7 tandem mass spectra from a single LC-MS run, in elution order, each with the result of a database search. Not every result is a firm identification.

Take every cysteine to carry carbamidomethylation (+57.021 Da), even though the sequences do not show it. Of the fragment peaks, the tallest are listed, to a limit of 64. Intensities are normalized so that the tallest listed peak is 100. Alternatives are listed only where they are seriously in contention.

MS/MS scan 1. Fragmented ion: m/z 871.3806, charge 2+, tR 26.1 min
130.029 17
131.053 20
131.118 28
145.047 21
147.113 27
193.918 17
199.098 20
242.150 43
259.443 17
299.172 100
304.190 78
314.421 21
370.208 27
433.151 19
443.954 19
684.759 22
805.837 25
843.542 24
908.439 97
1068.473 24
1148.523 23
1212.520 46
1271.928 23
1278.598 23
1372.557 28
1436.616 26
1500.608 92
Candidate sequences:
- LQGACGSCPS[Formyl]STM[Oxidation]TLK (confidence 10%)
- LQGACGSCPSS[Formyl]TM[Oxidation]TLK (confidence 10%)
- LQGACGSCPSST[Formyl]M[Oxidation]TLK (confidence 5%)
- LQGACGSCPSSTM[Oxidation]T[Formyl]LK (confidence 5%)
- anything else (confidence 70%)
Same sequence; the site is what is uncertain.
Measured neutral mass: 1740.747 Da
Matched peaks (best match):
130.029 17 none
131.053 20 none
131.118 28 none
145.047 21 none
147.113 27 y1
193.918 17 none
199.098 20 none
242.150 43 b2
259.443 17 none
299.172 100 b3
304.190 78 none
314.421 21 none
370.208 27 b4
433.151 19 none
443.954 19 none
684.759 22 none
805.837 25 y15-H2O^2+
843.542 24 none
908.439 97 y8
1068.473 24 y9
1148.523 23 y11-CH4SO
1212.520 46 y11
1271.928 23 none
1278.598 23 none
1372.557 28 y12
1436.616 26 y14-CH4SO
1500.608 92 y14

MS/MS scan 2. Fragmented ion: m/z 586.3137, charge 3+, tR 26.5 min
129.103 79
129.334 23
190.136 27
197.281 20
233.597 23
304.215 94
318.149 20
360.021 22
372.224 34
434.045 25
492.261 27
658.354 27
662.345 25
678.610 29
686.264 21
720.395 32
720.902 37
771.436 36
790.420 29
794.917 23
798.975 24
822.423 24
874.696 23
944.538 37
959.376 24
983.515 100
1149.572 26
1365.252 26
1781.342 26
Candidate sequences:
- LGM[Oxidation]VQTKPN[Deamidated]LSQAPQK (confidence 90%)
Modifications: oxidation on M3 and deamidation on N9
Chemical formula: C75H129N21O25S
Organism: Synechocystis sp.
Measured neutral mass: 1755.919 Da
Matched peaks:
129.103 79 y1-H2O
129.334 23 none
190.136 27 none
197.281 20 none
233.597 23 none
304.215 94 none
318.149 20 b3
360.021 22 none
372.224 34 y3
434.045 25 none
492.261 27 y9^2+
658.354 27 y6
662.345 25 y12-NH3^2+
678.610 29 none
686.264 21 none
720.395 32 y13^2+
720.902 37 y13^2+ isotope
771.436 36 y7
790.420 29 y15-CH4SO^2+
794.917 23 none
798.975 24 none
822.423 24 y15^2+
874.696 23 none
944.538 37 none
959.376 24 none
983.515 100 y9
1149.572 26 none
1365.252 26 none
1781.342 26 none

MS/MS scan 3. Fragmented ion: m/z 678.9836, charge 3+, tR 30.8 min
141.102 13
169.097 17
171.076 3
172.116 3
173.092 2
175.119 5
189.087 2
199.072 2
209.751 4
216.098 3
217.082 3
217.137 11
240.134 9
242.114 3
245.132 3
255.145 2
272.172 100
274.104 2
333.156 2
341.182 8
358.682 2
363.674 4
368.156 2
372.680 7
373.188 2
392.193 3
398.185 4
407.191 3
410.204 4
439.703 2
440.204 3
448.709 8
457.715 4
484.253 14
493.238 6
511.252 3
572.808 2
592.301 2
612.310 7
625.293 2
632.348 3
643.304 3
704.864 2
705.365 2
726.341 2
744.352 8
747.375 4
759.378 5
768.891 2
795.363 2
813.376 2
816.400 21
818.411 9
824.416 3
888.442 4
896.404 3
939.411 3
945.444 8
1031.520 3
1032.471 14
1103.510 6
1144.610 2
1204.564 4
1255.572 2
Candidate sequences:
- [Delta:H(2)C(2)]-AAATSTNTSTASEGFQPDPR (confidence 85%)
- anything else (confidence 15%)
Modifications: an acetaldehyde adduct on the N-terminus
Organism: Synechocystis sp.
Measured neutral mass: 2033.929 Da
Matched peaks:
141.102 13 a2
169.097 17 b2
171.076 3 int(TS-H2O)
172.116 3 none
173.092 2 int(AT)
175.119 5 y1
189.087 2 int(TS)
199.072 2 int(SE-H2O)
209.751 4 none
216.098 3 int(TN)
217.082 3 int(SE)
217.137 11 none
240.134 9 b3
242.114 3 none
245.132 3 none
255.145 2 y2-NH3
272.172 100 y2
274.104 2 int(SEG)
333.156 2 int(GFQ)
341.182 8 b4
358.682 2 none
363.674 4 none
368.156 2 none
372.680 7 none
373.188 2 int(FQP)
392.193 3 none
398.185 4 none
407.191 3 none
410.204 4 b5-H2O
439.703 2 none
440.204 3 none
448.709 8 none
457.715 4 none
484.253 14 y4
493.238 6 none
511.252 3 b6-H2O
572.808 2 none
592.301 2 none
612.310 7 y5
625.293 2 b7-H2O
632.348 3 none
643.304 3 b7
704.864 2 none
705.365 2 none
726.341 2 b8-H2O
744.352 8 b8
747.375 4 none
759.378 5 y6
768.891 2 none
795.363 2 y15-H2O^2+
813.376 2 b9-H2O
816.400 21 y7
818.411 9 none
824.416 3 none
888.442 4 none
896.404 3 none
939.411 3 none
945.444 8 y8
1031.520 3 none
1032.471 14 y9
1103.510 6 y10
1144.610 2 none
1204.564 4 y11
1255.572 2 none

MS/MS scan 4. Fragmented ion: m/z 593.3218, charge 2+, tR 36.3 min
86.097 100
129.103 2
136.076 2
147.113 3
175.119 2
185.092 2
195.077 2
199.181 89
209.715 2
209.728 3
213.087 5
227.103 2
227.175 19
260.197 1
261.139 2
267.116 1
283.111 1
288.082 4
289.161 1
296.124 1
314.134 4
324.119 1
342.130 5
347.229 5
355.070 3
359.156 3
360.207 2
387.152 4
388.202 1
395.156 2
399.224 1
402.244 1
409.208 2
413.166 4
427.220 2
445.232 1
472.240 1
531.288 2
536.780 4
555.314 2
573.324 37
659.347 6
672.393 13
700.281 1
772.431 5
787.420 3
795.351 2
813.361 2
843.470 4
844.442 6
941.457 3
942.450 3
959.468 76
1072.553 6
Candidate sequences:
- IIN[Deamidated]GDVPESLK (confidence 99%)
Modifications: deamidation on N3
Chemical formula: C52H88N12O19
Organism: Synechocystis sp.
Measured neutral mass: 1184.629 Da
Matched peaks:
86.097 100 L/I immonium
129.103 2 y1-H2O
136.076 2 none
147.113 3 y1
175.119 2 none
185.092 2 none
195.077 2 none
199.181 89 a2
209.715 2 none
209.728 3 none
213.087 5 none
227.103 2 int(PE)
227.175 19 b2
260.197 1 y2
261.139 2 none
267.116 1 none
283.111 1 none
288.082 4 int(N[Deamidated]GD)
289.161 1 none
296.124 1 int(PES-H2O)
314.134 4 int(PES)
324.119 1 none
342.130 5 none
347.229 5 y3
355.070 3 none
359.156 3 none
360.207 2 none
387.152 4 int(N[Deamidated]GDV)
388.202 1 none
395.156 2 none
399.224 1 b4
402.244 1 none
409.208 2 none
413.166 4 none
427.220 2 int(PESL)
445.232 1 none
472.240 1 none
531.288 2 none
536.780 4 y10^2+
555.314 2 y5-H2O
573.324 37 y5
659.347 6 none
672.393 13 y6
700.281 1 none
772.431 5 none
787.420 3 y7
795.351 2 none
813.361 2 none
843.470 4 none
844.442 6 y8
941.457 3 y9-H2O
942.450 3 y9-NH3
959.468 76 y9
1072.553 6 y10

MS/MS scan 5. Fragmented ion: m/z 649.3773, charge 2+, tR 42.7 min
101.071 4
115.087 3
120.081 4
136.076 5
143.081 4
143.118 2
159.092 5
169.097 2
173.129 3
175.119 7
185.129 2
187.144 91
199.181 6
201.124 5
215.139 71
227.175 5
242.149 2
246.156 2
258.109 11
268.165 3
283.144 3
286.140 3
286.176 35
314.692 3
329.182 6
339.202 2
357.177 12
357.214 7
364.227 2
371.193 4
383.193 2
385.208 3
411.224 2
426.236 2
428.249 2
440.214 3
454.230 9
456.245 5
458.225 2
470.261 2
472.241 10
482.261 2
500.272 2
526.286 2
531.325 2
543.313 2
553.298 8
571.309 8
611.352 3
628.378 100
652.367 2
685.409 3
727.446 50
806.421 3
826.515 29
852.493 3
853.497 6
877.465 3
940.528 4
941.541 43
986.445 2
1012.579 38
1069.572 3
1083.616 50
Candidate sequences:
- TLAADVVPATIAR (confidence 99%)
Modifications: none
Chemical formula: C57H100N16O18
Organism: Synechocystis sp.
Measured neutral mass: 1296.740 Da
Matched peaks:
101.071 4 none
115.087 3 int(AA-CO)
120.081 4 none
136.076 5 none
143.081 4 int(AA)
143.118 2 none
159.092 5 none
169.097 2 int(PA)
173.129 3 none
175.119 7 y1
185.129 2 int(LA)
187.144 91 a2
199.181 6 none
201.124 5 none
215.139 71 b2
227.175 5 none
242.149 2 none
246.156 2 y2
258.109 11 int(AAD)
268.165 3 b3-H2O
283.144 3 none
286.140 3 int(ADV)
286.176 35 b3
314.692 3 y6^2+
329.182 6 none
339.202 2 b4-H2O
357.177 12 int(AADV)
357.214 7 b4
364.227 2 y7^2+
371.193 4 int(LAAD)
383.193 2 none
385.208 3 int(ADVV)
411.224 2 int(DVVP)
426.236 2 none
428.249 2 none
440.214 3 none
454.230 9 b5-H2O
456.245 5 none
458.225 2 none
470.261 2 none
472.241 10 b5
482.261 2 none
500.272 2 none
526.286 2 none
531.325 2 y5
543.313 2 a6
553.298 8 b6-H2O
571.309 8 b6
611.352 3 y6-NH3
628.378 100 y6
652.367 2 b7-H2O
685.409 3 none
727.446 50 y7
806.421 3 none
826.515 29 y8
852.493 3 none
853.497 6 none
877.465 3 none
940.528 4 none
941.541 43 y9
986.445 2 none
1012.579 38 y10
1069.572 3 none
1083.616 50 y11

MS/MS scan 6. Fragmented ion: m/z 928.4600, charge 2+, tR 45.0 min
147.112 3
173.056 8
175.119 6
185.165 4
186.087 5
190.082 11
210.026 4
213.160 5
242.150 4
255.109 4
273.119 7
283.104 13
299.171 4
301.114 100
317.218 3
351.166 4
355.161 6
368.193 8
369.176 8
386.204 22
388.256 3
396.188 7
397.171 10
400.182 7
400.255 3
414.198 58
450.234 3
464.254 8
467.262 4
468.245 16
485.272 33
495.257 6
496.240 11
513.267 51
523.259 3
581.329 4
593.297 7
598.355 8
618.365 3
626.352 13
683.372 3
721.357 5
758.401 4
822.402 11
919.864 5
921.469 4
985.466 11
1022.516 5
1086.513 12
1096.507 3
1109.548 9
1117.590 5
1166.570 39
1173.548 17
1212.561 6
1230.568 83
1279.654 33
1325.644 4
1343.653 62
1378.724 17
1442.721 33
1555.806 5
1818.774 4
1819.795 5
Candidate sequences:
- N[Deamidated]GQIVIGSTYTQEM[Oxidation]GLK (confidence 95%)
Modifications: deamidation on N1 and oxidation on M14
Chemical formula: C79H130N20O29S
Organism: Synechocystis sp.
Measured neutral mass: 1854.905 Da
Matched peaks:
147.112 3 y1
173.056 8 b2
175.119 6 none
185.165 4 int(IV-CO)
186.087 5 int(GQ)
190.082 11 none
210.026 4 none
213.160 5 int(IV)
242.150 4 int(QI)
255.109 4 none
273.119 7 a3
283.104 13 b3-H2O
299.171 4 int(GQI)
301.114 100 b3
317.218 3 y3
351.166 4 none
355.161 6 none
368.193 8 none
369.176 8 none
386.204 22 a4
388.256 3 none
396.188 7 b4-H2O
397.171 10 b4-NH3
400.182 7 none
400.255 3 y4-CH4SO
414.198 58 b4
450.234 3 none
464.254 8 y4
467.262 4 none
468.245 16 none
485.272 33 a5
495.257 6 b5-H2O
496.240 11 b5-NH3
513.267 51 b5
523.259 3 none
581.329 4 none
593.297 7 y5
598.355 8 a6
618.365 3 none
626.352 13 b6
683.372 3 b7
721.357 5 y6
758.401 4 y7-CH4SO
822.402 11 y7
919.864 5 none
921.469 4 y8-CH4SO
985.466 11 y8
1022.516 5 y9-CH4SO
1086.513 12 y9
1096.507 3 none
1109.548 9 y10-CH4SO
1117.590 5 none
1166.570 39 y11-CH4SO
1173.548 17 y10
1212.561 6 y11-H2O
1230.568 83 y11
1279.654 33 y12-CH4SO
1325.644 4 y12-H2O
1343.653 62 y12
1378.724 17 y13-CH4SO
1442.721 33 y13
1555.806 5 y14
1818.774 4 none
1819.795 5 none

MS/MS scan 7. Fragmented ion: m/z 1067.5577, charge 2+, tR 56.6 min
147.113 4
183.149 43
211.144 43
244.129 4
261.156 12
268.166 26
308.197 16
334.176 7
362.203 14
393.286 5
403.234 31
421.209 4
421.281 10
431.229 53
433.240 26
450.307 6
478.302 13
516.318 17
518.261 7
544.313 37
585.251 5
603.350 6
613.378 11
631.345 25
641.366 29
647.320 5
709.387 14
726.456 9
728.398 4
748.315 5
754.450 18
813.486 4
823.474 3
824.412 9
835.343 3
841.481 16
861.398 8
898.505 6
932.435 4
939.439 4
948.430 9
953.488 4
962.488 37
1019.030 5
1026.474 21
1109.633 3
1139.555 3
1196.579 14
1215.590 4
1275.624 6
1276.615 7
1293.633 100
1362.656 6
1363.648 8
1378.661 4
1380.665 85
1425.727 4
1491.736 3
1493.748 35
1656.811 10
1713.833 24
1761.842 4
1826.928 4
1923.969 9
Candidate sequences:
- PLPLGYISPGISDDYIATNK (confidence 99%)
Modifications: none
Chemical formula: C98H152N22O31
Organism: Synechocystis sp.
Measured neutral mass: 2133.101 Da
Matched peaks:
147.113 4 y1
183.149 43 a2
211.144 43 b2
244.129 4 y2-NH3
261.156 12 y2
268.166 26 int(PLG)
308.197 16 b3
334.176 7 int(LGY)
362.203 14 y3
393.286 5 a4
403.234 31 none
421.209 4 int(GYIS)
421.281 10 b4
431.229 53 int(PLGY)
433.240 26 y4
450.307 6 a5
478.302 13 b5
516.318 17 none
518.261 7 none
544.313 37 int(PLGYI)
585.251 5 int(PGISDD)
603.350 6 none
613.378 11 none
631.345 25 int(PLGYIS)
641.366 29 b6
647.320 5 y12^2+
709.387 14 y6
726.456 9 a7
728.398 4 none
748.315 5 none
754.450 18 b7
813.486 4 a8
823.474 3 b8-H2O
824.412 9 y7
835.343 3 none
841.481 16 b8
861.398 8 none
898.505 6 none
932.435 4 none
939.439 4 y8
948.430 9 none
953.488 4 y18-H2O^2+
962.488 37 y18^2+
1019.030 5 y19^2+
1026.474 21 y9
1109.633 3 none
1139.555 3 y10
1196.579 14 y11
1215.590 4 none
1275.624 6 y12-H2O
1276.615 7 y12-NH3
1293.633 100 y12
1362.656 6 y13-H2O
1363.648 8 y13-NH3
1378.661 4 none
1380.665 85 y13
1425.727 4 b14
1491.736 3 none
1493.748 35 y14
1656.811 10 y15
1713.833 24 y16
1761.842 4 none
1826.928 4 y17
1923.969 9 y18

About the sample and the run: In terms of species, the sample is from Synechocystis sp. PCC 6803 substr. GT-I. Experimental condition: strain: PCC 6803 substrain GT-I; material: cells; medium: BG-11; setting: turbidostat photobioreactor, artificial day-night light regime, 7% CO2. Digested with trypsin. MS/MS on Q Exactive HF, fragmentation by HCD.